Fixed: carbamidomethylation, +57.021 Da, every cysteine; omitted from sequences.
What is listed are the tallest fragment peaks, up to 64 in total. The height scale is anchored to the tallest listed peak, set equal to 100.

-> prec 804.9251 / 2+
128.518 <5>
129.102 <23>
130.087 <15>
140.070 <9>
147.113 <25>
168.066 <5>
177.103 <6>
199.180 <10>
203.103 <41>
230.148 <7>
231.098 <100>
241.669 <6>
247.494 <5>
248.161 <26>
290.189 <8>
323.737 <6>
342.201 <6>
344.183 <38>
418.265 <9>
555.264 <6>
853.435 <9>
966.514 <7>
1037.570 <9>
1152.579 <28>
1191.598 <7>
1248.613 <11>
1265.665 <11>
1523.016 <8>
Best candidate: TELIDAIAAGVDGLTK with a sodium ion in place of a proton (+21.982 Da); the site is not settled (90%)
Source protein: DNA-binding protein HU family (hupB2, Q0K5I0)
Position in protein: 4-19
Organism: Cupriavidus necator
Observed mass: 1607.836 Da
Identified fragments: 129.102 [y1-H2O] | 130.087 [y1-NH3] | 147.113 [y1] | 203.103 [a2] | 230.148 [y2-H2O] | 231.098 [b2] | 248.161 [y2] | 342.201 [internal-LID] | 344.183 [b3] | 418.265 [y4] | 555.264 [y5] | 853.435 [y9] | 966.514 [y10] | 1037.570 [y11] | 1152.579 [y12] | 1191.598 [b12] | 1248.613 [b13] | 1265.665 [y13]

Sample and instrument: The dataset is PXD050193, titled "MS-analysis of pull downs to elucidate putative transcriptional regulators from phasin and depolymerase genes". Sample: Cupriavidus necator H16. Recorded for this sample: strain: Re2058/pCB113 (derived from H16); material: promoter pull-down eluate from crude protein extract; medium: mineral salts medium with canola oil and urea; treatment: promoter DNA pull-down. Enzyme: trypsin. Mass spectrometer used: Q Exactive HF. Where isotope peaks gave a fragment's charge, it was converted to its singly charged m/z.